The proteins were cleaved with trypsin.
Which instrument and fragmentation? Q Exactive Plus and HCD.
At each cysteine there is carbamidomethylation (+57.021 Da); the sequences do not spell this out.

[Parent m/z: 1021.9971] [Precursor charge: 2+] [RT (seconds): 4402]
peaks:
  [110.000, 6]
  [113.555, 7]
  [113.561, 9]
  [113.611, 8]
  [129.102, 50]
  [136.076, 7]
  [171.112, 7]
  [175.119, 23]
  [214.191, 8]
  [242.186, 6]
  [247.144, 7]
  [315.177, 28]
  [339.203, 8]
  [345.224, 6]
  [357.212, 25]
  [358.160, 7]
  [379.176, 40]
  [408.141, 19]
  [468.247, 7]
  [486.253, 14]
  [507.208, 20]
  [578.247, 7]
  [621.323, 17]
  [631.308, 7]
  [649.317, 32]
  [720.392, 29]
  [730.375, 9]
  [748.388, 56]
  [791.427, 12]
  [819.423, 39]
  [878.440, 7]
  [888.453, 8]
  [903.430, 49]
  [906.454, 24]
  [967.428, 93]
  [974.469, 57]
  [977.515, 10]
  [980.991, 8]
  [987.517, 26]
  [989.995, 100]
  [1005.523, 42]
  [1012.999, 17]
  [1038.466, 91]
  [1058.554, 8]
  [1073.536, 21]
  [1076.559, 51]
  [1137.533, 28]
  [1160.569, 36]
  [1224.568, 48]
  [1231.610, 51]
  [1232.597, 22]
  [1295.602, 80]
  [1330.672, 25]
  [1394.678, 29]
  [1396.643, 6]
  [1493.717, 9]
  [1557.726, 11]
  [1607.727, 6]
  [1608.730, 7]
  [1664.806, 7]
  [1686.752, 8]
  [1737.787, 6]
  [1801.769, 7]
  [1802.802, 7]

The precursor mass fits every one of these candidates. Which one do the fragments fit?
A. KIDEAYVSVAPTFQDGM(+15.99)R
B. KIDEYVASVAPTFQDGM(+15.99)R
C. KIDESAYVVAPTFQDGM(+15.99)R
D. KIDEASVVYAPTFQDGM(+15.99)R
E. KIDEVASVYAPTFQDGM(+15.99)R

B (KIDEYVASVAPTFQDGM(+15.99)R).

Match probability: 0.99
Peak annotations:
136.076  imm(Y)
171.112  internal VA
175.119  y1
214.191  a2
242.186  b2
315.177  y3-CH4SO
339.203  b3-H2O
357.212  b3
358.160  internal IDE
379.176  y3
408.141  internal DEY
468.247  b4-H2O
486.253  b4
507.208  internal DEYV
621.323  a5
631.308  b5-H2O
649.317  b5
720.392  a6
730.375  b6-H2O
748.388  b6
791.427  a7
819.423  b7
903.430  y8-CH4SO
906.454  b8
967.428  y8
974.469  y9-CH4SO
987.517  b9-H2O
989.995  precursor-CH4SO^2
1005.523  b9
1038.466  y9
1058.554  b10-H2O
1073.536  y10-CH4SO
1076.559  b10
1137.533  y10
1160.569  y11-CH4SO
1224.568  y11
1231.610  y12-CH4SO
1295.602  y12
1330.672  y13-CH4SO
1394.678  y13
1557.726  y14
1664.806  b15